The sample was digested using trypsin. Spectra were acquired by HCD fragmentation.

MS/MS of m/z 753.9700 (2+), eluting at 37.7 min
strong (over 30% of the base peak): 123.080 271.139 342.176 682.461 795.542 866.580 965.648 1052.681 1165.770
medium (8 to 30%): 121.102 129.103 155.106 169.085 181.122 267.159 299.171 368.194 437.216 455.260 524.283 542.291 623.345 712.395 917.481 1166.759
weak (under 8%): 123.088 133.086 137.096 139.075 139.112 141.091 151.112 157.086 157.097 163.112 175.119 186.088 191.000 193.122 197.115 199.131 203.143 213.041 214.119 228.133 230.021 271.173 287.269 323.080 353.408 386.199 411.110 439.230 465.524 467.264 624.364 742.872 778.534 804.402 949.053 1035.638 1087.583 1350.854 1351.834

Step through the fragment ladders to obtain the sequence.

Charge 2+ and m/z 753.9700 put the neutral mass of the precursor at 1505.925 Da.

y ions, from the C-terminus, starting at water plus a proton (19.018):
y1 175.119: +156.101 = R
y? 682.461: +507.342 = a stretch of undetermined residues
y? 795.542: +113.081 = L/I
y? 866.580: +71.038 = A
y? 965.648: +99.068 = V
y? 1052.681: +87.033 = S
y? 1165.770: +113.089 = L/I
y? 1350.854: +185.084 = a gap (could be A + N, or G + Q, in either order)
Step from the final y ion to the whole peptide (MH+): 156.08 = a gap (could be G + V, in either order)

In the b series, reading runs from the N-terminus and begins at a proton (1.007):
b? 157.097: +156.090 = a gap (could be R, or G + V, in either order)
b? 214.119: +57.022 = G
b? 271.139: +57.020 = G
b? 342.176: +71.037 = A
b? 455.260: +113.084 = L/I
b? 542.291: +87.031 = S
b? 712.395: +170.104 = a gap (could be A + V, or G + L/I, in either order)

These singly charged ions give only part of the sequence: [156.090 Da]GGALSVAL[507.342 Da]R. Read L as L or I.

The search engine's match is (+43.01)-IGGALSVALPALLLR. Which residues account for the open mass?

156.090 Da is (+43.01)-I, whose residues add up to 156.090.
507.342 Da is PALLL, whose residues add up to 507.342.
Its calculated mass is 1505.929 Da, and the precursor gives 1505.925.

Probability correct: 0.99
Assignments:
y1: 175.119
y6: 682.461
y7: 795.542
y8: 866.580
y9: 965.648
y10: 1052.681
y11: 1165.770
y14: 1350.854
b1: 157.097
b2: 214.119
b3: 271.139
b4: 342.176
b5: 455.260
b6: 542.291
b8: 712.395
y2-NH3: 271.173
b6-H2O: 524.283
b7-H2O: 623.345
a1: 129.103
int. GGA: 186.088
int. GGAL: 299.171